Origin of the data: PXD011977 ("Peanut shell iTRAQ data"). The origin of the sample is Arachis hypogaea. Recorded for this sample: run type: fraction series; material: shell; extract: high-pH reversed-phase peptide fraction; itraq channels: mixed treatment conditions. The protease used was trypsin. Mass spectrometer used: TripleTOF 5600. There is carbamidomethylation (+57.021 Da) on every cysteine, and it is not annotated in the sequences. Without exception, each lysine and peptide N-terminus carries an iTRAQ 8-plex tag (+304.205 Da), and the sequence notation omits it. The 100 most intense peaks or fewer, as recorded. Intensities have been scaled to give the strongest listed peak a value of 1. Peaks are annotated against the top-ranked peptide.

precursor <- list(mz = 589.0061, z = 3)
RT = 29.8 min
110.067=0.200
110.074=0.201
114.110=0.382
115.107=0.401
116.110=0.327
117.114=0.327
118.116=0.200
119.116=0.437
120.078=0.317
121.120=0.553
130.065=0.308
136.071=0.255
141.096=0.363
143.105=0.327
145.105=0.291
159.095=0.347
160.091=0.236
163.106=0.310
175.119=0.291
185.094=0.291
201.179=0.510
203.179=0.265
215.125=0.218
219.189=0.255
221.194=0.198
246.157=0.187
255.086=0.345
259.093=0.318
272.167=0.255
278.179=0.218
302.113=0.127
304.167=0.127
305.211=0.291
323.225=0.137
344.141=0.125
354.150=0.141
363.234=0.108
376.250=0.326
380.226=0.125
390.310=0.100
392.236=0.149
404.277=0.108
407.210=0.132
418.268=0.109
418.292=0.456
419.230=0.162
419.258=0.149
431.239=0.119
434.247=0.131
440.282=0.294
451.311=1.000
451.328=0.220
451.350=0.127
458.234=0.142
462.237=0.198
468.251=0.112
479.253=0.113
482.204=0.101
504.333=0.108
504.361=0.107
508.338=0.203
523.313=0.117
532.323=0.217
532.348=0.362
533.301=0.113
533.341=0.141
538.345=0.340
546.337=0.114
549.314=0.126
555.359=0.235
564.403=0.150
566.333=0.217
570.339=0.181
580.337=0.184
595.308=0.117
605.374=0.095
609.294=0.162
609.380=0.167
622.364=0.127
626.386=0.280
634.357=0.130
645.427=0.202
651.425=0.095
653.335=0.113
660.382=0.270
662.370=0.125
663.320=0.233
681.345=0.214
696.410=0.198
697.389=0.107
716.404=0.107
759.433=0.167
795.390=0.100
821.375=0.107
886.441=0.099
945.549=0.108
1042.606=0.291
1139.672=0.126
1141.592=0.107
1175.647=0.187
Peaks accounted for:
  121.120 reporter
  418.292 b1
  119.116 reporter
  115.107 reporter
  114.110 reporter
  159.095 immonium W
  116.110 reporter
  117.114 reporter
  175.119 y1
  305.211 cleaved tag
  1042.606 y9
  626.386 b3
  660.382 y5
  555.359 b2
  278.179 b2++
  110.074 immonium H
  118.116 reporter
  570.339 y10++
  1139.672 y10
  380.226 y6++
  945.549 y8
Call: IHAPPSVVWSIVR, almost certain, 99%
Modifications: only the fixed ones
Formula: C76[13C]7H133N22[15N]O19
Calculated monoisotopic mass: 1764.0353 Da
Matched intensity: 28%
Bond coverage: 8 of 12
Neutral mass: 1763.996 Da